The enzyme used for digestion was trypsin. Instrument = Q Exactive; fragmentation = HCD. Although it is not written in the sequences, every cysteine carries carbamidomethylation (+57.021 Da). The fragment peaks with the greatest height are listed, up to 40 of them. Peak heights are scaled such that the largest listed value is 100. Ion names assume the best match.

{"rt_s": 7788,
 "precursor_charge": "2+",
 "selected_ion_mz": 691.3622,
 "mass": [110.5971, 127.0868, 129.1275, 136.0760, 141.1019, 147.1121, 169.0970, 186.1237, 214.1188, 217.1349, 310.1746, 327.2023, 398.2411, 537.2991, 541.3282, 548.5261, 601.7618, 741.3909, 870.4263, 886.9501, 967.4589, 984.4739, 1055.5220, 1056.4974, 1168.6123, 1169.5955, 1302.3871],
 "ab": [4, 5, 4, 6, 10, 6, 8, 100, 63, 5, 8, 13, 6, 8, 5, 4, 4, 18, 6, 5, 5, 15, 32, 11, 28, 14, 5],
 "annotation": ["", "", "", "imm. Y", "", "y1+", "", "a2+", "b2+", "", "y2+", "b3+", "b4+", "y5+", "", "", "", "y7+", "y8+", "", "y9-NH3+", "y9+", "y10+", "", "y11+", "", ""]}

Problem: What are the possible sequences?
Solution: NVIANEGFGGLYK (0.99)

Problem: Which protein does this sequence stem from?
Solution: Uncharacterized protein (LOC112281356, A9TQC4), residues 70 to 82; it is shared, with other genes numbering 1.

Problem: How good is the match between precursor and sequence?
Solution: Calculated m/z: 691.3592; error: +4.4 ppm.

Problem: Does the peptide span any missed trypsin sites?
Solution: It has none.

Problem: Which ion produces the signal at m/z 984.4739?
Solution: The annotation at m/z 984.4739 is y9+, which stands for the last 9 residues (NEGFGGLYK), charge 1+.